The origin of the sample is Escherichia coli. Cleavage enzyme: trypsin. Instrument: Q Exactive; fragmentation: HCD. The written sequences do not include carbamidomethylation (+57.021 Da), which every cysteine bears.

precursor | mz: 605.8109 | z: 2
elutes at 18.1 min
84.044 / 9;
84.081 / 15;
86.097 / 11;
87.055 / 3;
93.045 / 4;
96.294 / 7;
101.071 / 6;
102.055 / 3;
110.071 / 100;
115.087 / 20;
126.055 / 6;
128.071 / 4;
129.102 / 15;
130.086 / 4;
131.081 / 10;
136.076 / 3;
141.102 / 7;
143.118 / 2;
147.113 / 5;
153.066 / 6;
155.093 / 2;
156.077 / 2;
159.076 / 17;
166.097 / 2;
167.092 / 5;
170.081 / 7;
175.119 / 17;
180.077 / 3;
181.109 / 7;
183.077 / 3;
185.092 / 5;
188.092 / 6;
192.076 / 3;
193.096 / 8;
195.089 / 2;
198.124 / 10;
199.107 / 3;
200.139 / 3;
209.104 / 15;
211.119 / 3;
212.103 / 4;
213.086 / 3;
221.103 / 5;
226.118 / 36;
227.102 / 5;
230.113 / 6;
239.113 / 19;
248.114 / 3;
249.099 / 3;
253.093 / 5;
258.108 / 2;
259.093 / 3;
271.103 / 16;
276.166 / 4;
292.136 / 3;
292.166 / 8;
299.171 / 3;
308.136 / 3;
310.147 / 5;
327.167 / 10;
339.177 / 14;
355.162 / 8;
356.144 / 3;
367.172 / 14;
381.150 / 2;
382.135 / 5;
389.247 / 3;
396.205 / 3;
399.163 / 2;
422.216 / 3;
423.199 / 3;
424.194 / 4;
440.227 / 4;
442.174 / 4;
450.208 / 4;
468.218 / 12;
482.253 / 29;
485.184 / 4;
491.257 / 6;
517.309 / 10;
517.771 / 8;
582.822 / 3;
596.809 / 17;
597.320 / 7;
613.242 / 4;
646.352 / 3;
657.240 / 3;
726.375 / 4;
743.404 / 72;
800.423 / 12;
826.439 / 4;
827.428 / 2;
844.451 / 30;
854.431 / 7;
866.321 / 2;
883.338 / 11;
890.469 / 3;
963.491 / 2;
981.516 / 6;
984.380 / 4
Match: SAAHTPEQITR
Estimated confidence: high
Chemical formula: C50H83N17O18; Matched intensity: 59%; Backbone bonds with an ion: 9 of 10; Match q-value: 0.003; Observed mass: 1209.607 Da; Residues whose order the peaks leave open: S1-A2
Identified fragments:
- y1+ +R, 175.119
- y2+ +T, 276.166
- y3+ +I, 389.247
- y4+ +Q, 517.309
- y5+ +E, 646.352
- y6+ +P, 743.404
- y7+ +T, 844.451
- y8+ +H, 981.516
- y8++, 491.257
- b2+ +SA, 159.076
- b3+ +A, 230.113
- b4+ +H, 367.172
- b5+ +T, 468.218
- y6-NH3+, 726.375
- y7-H2O+, 826.439
- y7-NH3+, 827.428
- y8-H2O+, 963.491
- y8-H2O++, 482.253
- y9-H2O++, 517.771
- b3-H2O+, 212.103
- b5-H2O+, 450.208
- a2+, 131.081
- a4+, 339.177
- a5+, 440.227
- prec-H2O++, 596.809
- internal-AH-CO, 181.109
- internal-TP, 199.107
- internal-AH, 209.104
- internal-HT-CO, 211.119
- internal-HT-H2O, 221.103
- internal-PE, 227.102
- internal-HT, 239.113
- internal-EQ, 258.108
- internal-PEQ, 355.162
- immonium E-H2O, 84.044
- immonium L/I, 86.097
- immonium Q, 101.071
- immonium E, 102.055
- immonium H, 110.071